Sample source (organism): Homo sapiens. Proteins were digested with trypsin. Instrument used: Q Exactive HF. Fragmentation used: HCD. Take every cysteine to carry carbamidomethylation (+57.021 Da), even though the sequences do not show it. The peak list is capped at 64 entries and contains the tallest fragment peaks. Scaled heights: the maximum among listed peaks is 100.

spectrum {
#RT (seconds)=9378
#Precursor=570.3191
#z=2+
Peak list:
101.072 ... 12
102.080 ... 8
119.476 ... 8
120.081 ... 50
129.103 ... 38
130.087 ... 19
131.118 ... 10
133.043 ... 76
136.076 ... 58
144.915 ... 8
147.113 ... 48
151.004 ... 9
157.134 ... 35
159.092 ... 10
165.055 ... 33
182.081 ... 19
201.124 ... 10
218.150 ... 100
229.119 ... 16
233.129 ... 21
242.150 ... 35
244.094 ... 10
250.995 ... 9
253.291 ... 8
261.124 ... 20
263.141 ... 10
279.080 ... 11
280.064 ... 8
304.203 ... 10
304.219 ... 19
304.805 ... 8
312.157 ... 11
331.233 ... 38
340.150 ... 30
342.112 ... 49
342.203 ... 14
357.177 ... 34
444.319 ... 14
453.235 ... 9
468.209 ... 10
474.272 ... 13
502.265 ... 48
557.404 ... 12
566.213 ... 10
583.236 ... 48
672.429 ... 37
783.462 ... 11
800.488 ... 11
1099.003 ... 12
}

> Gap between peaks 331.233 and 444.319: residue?
It works out to 113.086, which fits leucine or isoleucine (L/I) (residue mass 113.084).

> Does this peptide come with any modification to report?
Yes, specifically cyclisation to pyroglutamate on the N-terminus.

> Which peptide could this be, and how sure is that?
(pyro)-QDLQDLLIAK
Conf.: 0.99

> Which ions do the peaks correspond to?
y1 +K	147.11
y2 +A	218.15
y3 +I	331.23
y4 +L	444.32
y5 +L	557.40
y6 +D	672.43
y7 +Q	800.49
b3 +(pyro)-QDL	340.15
b4 +Q	468.21
b5 +D	583.24
y1-H2O	129.10
y1-NH3	130.09
y2-NH3	201.12
y7-NH3	783.46
b5-NH3	566.21
a3	312.16
int. DLL	342.20
int. DLQ	357.18
Q immonium	101.07

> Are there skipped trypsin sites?
No missed cleavages.